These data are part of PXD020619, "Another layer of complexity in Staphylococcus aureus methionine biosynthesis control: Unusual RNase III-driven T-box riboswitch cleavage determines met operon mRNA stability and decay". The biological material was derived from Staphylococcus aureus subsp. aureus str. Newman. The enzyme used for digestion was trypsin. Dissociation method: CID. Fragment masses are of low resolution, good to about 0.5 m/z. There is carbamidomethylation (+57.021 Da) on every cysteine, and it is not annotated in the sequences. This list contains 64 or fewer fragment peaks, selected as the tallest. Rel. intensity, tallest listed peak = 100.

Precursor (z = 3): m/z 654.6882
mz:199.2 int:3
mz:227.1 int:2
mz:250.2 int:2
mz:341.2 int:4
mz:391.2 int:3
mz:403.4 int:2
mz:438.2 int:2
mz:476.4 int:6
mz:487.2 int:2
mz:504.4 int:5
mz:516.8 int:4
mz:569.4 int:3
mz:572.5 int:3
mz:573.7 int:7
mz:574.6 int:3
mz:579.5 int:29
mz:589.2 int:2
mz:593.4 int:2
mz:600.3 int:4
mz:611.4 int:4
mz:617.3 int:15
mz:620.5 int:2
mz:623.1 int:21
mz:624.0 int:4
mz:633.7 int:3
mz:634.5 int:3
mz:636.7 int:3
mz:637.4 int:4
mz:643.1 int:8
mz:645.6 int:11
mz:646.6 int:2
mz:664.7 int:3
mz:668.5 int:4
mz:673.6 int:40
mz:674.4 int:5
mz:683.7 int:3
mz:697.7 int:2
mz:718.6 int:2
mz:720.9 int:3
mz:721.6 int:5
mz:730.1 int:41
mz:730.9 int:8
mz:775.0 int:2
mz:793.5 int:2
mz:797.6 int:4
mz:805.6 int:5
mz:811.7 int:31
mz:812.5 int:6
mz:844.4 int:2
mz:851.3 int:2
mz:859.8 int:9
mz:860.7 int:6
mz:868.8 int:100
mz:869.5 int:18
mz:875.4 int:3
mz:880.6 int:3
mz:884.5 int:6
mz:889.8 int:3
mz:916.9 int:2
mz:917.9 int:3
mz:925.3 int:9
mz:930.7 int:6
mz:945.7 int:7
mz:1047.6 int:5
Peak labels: 341.2 = b3+ | 504.4 = b4+ | 569.4 = y5+ | 579.5 = b10++ or y15+++ | 617.3 = b5+ or y16+++ | 623.1 = y11++ | 668.5 = y6+ | 673.6 = y12++ | 697.7 = b12++ | 718.6 = b6+ | 730.1 = y13++ | 797.6 = b7-H2O+ | 805.6 = y7+ | 811.7 = y14++ | 859.8 = y15-H2O++ | 868.8 = y15++ | 925.3 = y16++ | 930.7 = b8+
Best hit: LLNYITPDKVHVMYAGK
Probability correct: 0.99
Elemental formula: C91H144N22O24S
Theoretical neutral mass: 1961.0445 Da
Precursor error: -0.9 ppm
Explained intensity: 63%
Bonds covered: 10 of 16
Organism: Staphylococcus aureus